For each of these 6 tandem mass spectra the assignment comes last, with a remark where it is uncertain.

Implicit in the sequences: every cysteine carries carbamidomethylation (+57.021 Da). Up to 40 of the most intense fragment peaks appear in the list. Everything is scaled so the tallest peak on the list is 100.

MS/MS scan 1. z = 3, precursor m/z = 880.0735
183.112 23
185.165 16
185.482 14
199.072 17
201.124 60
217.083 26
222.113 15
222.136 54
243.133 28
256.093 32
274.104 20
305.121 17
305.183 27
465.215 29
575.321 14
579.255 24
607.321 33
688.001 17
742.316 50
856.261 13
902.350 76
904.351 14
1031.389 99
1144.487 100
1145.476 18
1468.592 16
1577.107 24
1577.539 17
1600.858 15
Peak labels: y3 +GTK at 305.183 | y4 +C at 465.215 | y5 +N at 579.255 | y6 +Y at 742.316 | y7 +C at 902.350 | y8 +E at 1031.389 | y9 +L at 1144.487 | b5 at 607.321 | a2 at 201.124 | internal ES-H2O at 199.072 | internal ES at 217.083 | internal LE at 243.133 | internal GDT-H2O at 256.093 | internal GDT at 274.104
ID: EVQLHPESSLGDTVLECYNCGTK picked at isotope +2 - probable
Explained intensity: 68% | Organism: Sordaria macrospora | Order not fixed by the main ion series: E1-H5, P6-V14, G21-K23

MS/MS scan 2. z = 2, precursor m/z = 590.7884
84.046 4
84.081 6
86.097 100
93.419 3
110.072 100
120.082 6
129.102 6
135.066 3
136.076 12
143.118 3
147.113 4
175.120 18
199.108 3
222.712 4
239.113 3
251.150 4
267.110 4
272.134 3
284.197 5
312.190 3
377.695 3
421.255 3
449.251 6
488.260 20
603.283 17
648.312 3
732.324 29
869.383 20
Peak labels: y1 +R at 175.120 | y4 +AQN at 488.260 | y5 +D at 603.283 | y6 +E at 732.324 | y7 +H at 869.383 | b2 +(+27.99)-LG at 199.108 | b3 +I at 312.190 | b4 +H at 449.251 | y2-NH3 at 272.134 | a3 at 284.197 | a4 at 421.255 | internal HE-CO at 239.113 | internal IH at 251.150 | internal HE at 267.110 | E-H2O immonium at 84.046 | L/I immonium at 86.097 | H immonium at 110.072
ID: (+27.99)-LGIHEDAQNR - probable
Error: -0.8 ppm | Explained intensity: 87% | Organism: Sordaria macrospora | Order not fixed by the main ion series: L1-G2, A7-N9

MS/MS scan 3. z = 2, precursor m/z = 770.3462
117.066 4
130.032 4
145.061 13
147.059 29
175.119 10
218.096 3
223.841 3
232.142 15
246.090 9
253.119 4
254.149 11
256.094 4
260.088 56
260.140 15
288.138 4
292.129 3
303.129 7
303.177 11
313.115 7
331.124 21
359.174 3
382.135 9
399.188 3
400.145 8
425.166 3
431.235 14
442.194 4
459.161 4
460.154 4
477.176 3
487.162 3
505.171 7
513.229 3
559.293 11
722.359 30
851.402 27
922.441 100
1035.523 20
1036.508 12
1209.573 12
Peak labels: nothing assigned
ID: unassigned

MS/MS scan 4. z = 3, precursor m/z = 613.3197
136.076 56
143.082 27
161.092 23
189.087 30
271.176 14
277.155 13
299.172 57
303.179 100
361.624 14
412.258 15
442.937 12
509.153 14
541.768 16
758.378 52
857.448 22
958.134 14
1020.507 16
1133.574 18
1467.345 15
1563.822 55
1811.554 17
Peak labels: nothing assigned
ID: none found

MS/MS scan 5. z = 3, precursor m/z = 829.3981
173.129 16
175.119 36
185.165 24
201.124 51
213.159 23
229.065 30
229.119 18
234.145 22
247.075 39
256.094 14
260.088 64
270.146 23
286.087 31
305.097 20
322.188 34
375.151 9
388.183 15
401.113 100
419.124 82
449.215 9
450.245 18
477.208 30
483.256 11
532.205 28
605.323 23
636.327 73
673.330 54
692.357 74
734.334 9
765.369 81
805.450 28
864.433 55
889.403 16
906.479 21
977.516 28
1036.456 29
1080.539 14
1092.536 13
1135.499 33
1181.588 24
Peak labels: y2 +SK at 234.145 | y6 at 605.323 | y7 +S at 692.357 | y8 +I at 805.450 | y9 +T at 906.479 | y11 +SS at 1080.539 | y12 +T at 1181.588 | b2 +(+27.99)-MS at 247.075 | b4 +GD at 419.124 | b5 +L at 532.205 | b2-H2O at 229.065 | b3-H2O at 286.087 | b4-H2O at 401.113 | internal SGD at 260.088 | internal SSNV at 388.183
ID: (+27.99)-MSGDLSSNVTVSVTSSTISSNVASK - possible

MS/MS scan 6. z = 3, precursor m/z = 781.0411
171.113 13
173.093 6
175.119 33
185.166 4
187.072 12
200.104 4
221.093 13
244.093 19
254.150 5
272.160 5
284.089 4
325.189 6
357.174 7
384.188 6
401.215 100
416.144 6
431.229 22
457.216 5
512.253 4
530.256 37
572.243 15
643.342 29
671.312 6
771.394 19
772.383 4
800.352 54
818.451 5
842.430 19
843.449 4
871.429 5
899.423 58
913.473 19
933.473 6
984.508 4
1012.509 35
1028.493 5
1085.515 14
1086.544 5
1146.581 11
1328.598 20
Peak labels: y1 +R at 175.119 | y3 +PE at 401.215 | y4 +E at 530.256 | y5 +L at 643.342 | y6 +Q at 771.394 | y7 +A at 842.430 | y8 +A at 913.473 | y9 +D at 1028.493 | y10 +G at 1085.515 | y13 +GGE at 1328.598 | b4 at 457.216 | b5 +D at 572.243 | b6 +V at 671.312 | b7 +E at 800.352 | b8 +V at 899.423 | b9 +I at 1012.509 | y3-NH3 at 384.188 | y4-H2O at 512.253 | a8 at 871.429 | a9 at 984.508 | internal IG at 171.113 | internal GE at 187.072 | internal AQ at 200.104 | internal GGE at 244.093 | internal IGGE at 357.174 | internal QGDD at 416.144
ID: RQGDDVEVIGGEGDAAQLEPER picked at isotope +1 - confident
Explained intensity: 85% | Organism: Sordaria macrospora | Order not fixed by the main ion series: R1-D4, G10-E12, P20-E21

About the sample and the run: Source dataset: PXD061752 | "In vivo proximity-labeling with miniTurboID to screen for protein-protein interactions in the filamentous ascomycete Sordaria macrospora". Source organism: Sordaria macrospora. Digestion: trypsin. The peptides were measured on Q Exactive HF. Charge deconvolution was applied to those fragments whose charge was readable.